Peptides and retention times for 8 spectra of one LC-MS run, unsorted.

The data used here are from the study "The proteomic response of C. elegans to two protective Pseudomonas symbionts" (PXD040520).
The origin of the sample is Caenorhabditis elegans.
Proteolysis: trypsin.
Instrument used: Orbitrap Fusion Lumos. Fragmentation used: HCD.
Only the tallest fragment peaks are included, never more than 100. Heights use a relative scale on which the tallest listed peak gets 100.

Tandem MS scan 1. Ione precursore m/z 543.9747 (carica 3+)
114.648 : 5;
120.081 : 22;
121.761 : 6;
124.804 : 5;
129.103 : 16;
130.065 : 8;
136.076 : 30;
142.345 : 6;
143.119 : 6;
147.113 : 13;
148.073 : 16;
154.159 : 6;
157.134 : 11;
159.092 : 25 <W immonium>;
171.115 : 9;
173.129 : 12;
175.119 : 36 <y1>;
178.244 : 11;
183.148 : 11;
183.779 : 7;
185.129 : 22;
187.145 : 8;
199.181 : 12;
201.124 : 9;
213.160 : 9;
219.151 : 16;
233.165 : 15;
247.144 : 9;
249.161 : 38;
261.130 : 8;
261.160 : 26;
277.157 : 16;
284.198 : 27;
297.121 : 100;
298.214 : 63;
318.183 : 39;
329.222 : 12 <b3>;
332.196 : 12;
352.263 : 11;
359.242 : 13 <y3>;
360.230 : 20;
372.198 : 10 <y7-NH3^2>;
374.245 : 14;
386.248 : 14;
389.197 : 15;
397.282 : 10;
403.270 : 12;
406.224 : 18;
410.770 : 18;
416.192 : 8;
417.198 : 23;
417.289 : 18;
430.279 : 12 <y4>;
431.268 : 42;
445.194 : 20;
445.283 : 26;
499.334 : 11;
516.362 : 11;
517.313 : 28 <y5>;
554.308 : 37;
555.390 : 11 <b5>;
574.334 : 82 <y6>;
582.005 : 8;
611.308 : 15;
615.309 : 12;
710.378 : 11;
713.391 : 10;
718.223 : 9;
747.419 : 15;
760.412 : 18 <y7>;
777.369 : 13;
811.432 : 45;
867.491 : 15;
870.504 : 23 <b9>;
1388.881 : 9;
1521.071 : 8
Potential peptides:
- KVTIIGSGNWGSAIAR (prob. 0.99)
Eluted at 108.3 min

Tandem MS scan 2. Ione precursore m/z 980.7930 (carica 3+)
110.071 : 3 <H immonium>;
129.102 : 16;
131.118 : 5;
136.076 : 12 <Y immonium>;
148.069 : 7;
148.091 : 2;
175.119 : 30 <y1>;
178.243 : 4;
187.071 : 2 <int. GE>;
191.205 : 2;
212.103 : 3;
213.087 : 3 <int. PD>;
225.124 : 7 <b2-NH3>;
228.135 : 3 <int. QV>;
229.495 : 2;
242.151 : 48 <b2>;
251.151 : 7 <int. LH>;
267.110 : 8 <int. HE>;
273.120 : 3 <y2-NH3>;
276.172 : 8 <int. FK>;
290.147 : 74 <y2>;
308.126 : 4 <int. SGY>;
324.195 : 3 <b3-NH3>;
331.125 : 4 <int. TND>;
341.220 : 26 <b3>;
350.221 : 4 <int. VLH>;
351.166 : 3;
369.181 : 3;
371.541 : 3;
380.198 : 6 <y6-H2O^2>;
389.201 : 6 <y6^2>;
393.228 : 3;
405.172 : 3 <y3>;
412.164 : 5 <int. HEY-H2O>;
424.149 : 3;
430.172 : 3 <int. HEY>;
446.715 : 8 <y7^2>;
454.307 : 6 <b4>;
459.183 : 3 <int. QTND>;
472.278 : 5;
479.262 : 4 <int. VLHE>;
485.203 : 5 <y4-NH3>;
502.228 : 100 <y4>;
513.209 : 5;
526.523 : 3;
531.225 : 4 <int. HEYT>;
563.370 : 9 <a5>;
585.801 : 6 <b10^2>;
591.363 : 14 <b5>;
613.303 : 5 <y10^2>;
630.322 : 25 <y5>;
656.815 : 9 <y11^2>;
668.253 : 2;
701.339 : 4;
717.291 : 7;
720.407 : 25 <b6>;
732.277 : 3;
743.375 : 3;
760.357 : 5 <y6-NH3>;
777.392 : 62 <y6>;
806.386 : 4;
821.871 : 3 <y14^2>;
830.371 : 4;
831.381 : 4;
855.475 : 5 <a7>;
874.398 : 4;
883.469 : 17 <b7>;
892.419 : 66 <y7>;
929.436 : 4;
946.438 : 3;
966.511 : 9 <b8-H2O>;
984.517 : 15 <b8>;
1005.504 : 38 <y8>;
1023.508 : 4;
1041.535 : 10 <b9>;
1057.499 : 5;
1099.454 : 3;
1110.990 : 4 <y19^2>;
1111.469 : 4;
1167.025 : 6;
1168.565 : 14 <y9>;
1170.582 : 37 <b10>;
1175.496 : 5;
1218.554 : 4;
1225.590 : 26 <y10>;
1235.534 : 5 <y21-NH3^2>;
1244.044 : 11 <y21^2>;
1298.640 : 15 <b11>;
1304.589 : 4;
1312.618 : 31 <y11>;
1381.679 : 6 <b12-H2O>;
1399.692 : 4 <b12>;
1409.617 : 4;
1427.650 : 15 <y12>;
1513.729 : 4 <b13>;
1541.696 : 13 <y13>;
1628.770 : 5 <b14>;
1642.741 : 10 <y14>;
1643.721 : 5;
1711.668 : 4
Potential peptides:
- IQVLHEYTGEQTNDSGYIDFKPDDR (prob. 0.99)
Eluted at 110.6 min

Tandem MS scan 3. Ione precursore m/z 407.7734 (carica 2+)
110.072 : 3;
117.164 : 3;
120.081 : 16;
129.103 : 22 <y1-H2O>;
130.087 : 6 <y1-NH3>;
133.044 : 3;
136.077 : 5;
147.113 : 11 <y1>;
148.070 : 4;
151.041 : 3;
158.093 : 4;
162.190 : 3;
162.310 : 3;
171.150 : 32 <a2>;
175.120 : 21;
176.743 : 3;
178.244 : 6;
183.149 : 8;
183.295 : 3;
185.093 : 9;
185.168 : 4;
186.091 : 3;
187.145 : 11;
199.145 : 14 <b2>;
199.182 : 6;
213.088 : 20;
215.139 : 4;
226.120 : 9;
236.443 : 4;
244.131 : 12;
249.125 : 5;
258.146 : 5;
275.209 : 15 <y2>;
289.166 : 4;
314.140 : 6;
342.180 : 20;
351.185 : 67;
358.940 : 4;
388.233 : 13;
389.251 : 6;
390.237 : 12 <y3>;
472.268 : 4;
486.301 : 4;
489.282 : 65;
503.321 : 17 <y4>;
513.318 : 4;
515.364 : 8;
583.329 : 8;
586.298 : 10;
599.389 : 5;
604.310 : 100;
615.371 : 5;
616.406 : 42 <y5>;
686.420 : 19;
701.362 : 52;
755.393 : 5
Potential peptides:
- VVIIDKK (prob. 0.99)
Probable second peptide in the scan: LPDTVNR, 2+, precursor 407.72. Ions: y1 (175.120), y2 (289.166), y3 (388.233), y4 (489.282), y5 (604.310), y6 (701.362)
Eluted at 39.7 min

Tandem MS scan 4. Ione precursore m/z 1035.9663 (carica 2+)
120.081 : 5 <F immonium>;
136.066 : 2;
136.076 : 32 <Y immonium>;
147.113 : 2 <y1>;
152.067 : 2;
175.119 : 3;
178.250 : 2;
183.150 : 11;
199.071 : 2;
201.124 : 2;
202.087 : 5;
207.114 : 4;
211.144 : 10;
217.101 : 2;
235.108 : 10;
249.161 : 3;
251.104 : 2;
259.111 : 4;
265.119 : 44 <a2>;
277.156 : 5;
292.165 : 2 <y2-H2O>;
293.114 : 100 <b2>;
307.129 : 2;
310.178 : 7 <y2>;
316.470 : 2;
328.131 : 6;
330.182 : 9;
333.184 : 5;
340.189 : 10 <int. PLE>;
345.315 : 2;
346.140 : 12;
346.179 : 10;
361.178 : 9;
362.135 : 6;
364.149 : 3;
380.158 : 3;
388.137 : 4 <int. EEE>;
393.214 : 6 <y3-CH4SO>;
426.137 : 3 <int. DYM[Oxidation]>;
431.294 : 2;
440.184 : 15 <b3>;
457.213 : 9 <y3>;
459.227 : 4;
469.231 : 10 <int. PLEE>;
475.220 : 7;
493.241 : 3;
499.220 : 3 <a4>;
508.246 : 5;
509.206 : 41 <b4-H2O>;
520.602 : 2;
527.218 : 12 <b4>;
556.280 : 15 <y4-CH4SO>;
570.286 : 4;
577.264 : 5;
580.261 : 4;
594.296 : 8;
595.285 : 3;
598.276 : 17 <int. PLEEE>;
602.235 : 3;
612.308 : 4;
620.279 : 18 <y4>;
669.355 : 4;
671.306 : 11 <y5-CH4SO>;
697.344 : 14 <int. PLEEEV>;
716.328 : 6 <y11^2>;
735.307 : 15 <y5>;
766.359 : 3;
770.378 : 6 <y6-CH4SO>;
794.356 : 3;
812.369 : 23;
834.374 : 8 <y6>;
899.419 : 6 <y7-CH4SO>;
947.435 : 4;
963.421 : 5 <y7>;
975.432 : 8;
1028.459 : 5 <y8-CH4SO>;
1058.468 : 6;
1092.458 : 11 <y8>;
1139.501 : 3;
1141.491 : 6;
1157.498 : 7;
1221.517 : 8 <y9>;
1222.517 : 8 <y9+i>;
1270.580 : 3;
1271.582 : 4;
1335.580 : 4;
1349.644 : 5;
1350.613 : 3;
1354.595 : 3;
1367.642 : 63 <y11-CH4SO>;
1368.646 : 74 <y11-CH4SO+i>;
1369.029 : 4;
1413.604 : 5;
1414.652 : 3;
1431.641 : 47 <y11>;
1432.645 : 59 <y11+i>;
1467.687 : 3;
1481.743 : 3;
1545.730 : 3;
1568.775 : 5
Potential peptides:
- YEFSIPLEEEVDYM[Oxidation]YK (prob. 0.99)
Eluted at 142.2 min

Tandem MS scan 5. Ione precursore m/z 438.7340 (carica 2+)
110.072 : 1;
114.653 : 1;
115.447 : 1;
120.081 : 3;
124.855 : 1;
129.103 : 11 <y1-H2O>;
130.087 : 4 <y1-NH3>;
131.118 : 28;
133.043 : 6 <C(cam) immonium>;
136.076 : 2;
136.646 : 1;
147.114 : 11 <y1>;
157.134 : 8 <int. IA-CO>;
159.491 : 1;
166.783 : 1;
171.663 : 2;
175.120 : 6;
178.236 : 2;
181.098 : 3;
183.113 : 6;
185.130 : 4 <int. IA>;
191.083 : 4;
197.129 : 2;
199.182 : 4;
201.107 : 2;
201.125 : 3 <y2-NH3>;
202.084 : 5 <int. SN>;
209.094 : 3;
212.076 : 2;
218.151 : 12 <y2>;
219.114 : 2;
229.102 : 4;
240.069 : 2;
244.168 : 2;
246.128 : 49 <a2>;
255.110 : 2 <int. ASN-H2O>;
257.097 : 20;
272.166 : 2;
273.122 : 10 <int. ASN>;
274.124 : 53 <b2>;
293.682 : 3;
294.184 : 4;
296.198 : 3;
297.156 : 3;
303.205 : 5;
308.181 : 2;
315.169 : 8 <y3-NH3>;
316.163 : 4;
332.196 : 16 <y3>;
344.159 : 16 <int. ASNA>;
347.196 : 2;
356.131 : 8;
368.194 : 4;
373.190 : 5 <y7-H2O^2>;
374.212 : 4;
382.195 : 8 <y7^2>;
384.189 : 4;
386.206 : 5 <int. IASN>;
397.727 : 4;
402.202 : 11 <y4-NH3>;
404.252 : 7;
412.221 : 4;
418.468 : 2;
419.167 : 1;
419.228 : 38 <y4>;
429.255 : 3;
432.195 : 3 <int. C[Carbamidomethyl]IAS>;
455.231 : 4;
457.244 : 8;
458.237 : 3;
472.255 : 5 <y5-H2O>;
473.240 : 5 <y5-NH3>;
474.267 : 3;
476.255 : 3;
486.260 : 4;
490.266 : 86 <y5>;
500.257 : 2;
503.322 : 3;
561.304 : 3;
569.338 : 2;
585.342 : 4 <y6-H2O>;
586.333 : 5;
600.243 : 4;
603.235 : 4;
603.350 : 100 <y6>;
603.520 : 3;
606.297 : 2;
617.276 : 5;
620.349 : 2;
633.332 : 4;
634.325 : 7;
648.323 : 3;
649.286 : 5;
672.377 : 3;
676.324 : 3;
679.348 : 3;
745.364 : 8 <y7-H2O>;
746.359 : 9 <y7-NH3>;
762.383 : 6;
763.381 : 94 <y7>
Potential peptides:
- IC[Carbamidomethyl]IASNAK (prob. 0.99)
Eluted at 40.0 min

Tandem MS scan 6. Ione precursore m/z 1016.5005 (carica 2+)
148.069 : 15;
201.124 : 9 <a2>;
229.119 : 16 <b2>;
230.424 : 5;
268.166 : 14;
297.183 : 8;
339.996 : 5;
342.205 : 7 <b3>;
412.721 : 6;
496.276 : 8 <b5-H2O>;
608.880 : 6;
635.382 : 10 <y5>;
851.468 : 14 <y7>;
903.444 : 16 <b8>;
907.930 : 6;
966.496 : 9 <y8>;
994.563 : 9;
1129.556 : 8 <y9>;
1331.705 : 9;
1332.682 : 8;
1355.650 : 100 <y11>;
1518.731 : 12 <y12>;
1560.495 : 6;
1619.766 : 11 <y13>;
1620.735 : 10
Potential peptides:
- DILATYPEYDTDFSLLR (prob. 0.99)
Eluted at 155.8 min

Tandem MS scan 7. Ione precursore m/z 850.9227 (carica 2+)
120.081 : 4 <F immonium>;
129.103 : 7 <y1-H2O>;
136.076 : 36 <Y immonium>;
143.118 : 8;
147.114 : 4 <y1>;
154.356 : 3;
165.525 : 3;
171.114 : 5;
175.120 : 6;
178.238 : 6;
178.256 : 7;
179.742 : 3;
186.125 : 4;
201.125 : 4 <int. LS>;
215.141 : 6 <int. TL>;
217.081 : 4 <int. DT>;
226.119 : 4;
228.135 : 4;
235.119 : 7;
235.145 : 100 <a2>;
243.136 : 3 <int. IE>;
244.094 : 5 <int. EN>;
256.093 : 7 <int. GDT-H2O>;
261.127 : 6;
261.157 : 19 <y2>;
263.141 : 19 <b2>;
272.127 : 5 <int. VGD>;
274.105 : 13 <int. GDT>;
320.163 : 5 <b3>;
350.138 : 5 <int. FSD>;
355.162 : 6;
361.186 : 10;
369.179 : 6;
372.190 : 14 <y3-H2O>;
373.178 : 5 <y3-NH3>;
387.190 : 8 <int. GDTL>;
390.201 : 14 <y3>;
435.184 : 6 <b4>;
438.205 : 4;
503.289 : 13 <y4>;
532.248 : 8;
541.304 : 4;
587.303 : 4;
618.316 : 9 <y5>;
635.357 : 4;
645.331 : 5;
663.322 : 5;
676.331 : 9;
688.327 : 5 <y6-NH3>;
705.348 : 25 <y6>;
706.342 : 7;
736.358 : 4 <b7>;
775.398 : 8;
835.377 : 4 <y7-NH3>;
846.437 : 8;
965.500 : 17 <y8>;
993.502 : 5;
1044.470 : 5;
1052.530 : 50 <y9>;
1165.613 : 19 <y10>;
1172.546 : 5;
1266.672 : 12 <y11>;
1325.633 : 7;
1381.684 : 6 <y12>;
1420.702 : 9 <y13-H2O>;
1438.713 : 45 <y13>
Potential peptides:
- YVGDTLSIFSDIENK (prob. 0.99)
Eluted at 142.4 min

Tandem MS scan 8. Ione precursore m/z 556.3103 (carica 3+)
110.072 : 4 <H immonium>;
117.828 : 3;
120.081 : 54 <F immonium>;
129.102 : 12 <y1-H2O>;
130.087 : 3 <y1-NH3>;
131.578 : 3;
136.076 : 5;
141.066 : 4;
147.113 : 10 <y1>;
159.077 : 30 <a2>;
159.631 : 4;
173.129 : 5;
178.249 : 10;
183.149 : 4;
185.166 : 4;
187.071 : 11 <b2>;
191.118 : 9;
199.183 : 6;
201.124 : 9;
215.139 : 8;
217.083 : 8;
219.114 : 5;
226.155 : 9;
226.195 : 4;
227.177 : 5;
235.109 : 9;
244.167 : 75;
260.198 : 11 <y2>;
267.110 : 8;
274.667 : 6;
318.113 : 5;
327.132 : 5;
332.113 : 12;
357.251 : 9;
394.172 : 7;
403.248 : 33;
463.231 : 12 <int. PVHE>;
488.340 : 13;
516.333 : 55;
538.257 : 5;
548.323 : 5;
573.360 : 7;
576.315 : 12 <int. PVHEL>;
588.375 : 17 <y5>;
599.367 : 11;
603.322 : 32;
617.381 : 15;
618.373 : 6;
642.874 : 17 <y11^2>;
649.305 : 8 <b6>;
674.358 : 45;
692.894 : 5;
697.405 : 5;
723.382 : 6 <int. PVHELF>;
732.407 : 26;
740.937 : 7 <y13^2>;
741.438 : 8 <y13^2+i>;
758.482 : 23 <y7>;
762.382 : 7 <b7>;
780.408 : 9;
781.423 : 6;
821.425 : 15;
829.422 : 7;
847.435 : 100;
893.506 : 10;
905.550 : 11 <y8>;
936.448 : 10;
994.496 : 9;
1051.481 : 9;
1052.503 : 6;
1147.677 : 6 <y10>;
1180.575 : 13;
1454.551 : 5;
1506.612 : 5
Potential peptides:
- DAPVHELFGINTILK (prob. 0.99)
Probable second peptide in the scan: RVFITDDFADMLPK, 3+, precursor 556.62. Ions: y2 (244.167), y3 (357.251), b3 (403.248), b4 (516.333), y5 (603.322), b5 (617.381), y6 (674.358), b6 (732.407), y7 (821.425), b7 (847.435), y8 (936.448), y9 (1051.481), b10 (1180.575)
Eluted at 138.8 min